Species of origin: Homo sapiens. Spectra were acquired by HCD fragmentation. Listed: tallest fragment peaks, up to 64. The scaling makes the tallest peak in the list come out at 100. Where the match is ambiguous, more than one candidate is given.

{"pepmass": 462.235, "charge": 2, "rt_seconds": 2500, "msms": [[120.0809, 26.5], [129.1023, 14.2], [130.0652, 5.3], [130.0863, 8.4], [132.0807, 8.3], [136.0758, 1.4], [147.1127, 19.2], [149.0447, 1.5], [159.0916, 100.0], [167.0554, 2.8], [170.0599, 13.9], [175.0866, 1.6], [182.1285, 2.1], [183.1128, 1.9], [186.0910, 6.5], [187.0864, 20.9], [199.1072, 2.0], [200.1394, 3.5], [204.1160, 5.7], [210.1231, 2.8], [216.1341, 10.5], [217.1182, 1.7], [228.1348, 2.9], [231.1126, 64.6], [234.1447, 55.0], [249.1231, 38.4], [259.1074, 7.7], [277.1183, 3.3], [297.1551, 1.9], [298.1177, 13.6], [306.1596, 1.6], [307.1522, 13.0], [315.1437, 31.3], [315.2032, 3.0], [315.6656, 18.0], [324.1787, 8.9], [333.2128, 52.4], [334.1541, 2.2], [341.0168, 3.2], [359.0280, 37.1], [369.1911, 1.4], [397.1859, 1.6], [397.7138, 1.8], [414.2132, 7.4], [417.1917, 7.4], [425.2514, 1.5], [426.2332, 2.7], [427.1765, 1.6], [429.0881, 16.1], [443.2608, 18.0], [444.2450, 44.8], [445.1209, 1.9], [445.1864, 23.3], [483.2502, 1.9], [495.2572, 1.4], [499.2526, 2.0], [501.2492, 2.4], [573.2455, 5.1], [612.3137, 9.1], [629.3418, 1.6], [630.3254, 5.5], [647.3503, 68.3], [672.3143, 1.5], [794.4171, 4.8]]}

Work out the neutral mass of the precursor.
It comes to 922.455 Da, via (m/z − 1.00728) × 2.

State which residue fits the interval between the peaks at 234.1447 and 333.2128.
With a residue mass of 99.0684, valine (V) matches the gap of 99.0681.

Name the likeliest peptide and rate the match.
* EFWQVSK: 99%

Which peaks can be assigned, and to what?
| m/z | ion |
|---|---|
| 159.0916 | imm(W) |
| 647.3503 | y5 |
| 234.1447 | y2 |
| 333.2128 | y3 |
| 444.2450 | y4-NH3 |
| 249.1231 | a2 |
| 315.1437 | internal-WQ |
| 120.0809 | imm(F) |
| 445.1864 | b3-H2O |
| 147.1127 | y1 |
| 315.6656 | y5-NH3^2+ |
| 443.2608 | y4-H2O |
| 129.1023 | y1-H2O |
| 216.1341 | y2-H2O |
| 324.1787 | y5^2+ |
| 130.0863 | y1-NH3 |
| 259.1074 | b2-H2O |
| 414.2132 | internal-WQV |
| 630.3254 | y5-NH3 |
| 573.2455 | b4-H2O |
| 794.4171 | y6 |
| 200.1394 | internal-QV-CO |
| 277.1183 | b2 |
| 315.2032 | y3-H2O |
| 228.1348 | internal-QV |
| 334.1541 | internal-FW |
| 397.7138 | y6^2+ |
| 217.1182 | y2-NH3 |
| 306.1596 | internal-FW-CO |
| 629.3418 | y5-H2O |
| 672.3143 | b5-H2O |

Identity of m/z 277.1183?
The peak at m/z 277.1183 belongs to b2, i.e. the first 2 residues (EF), charge 1+.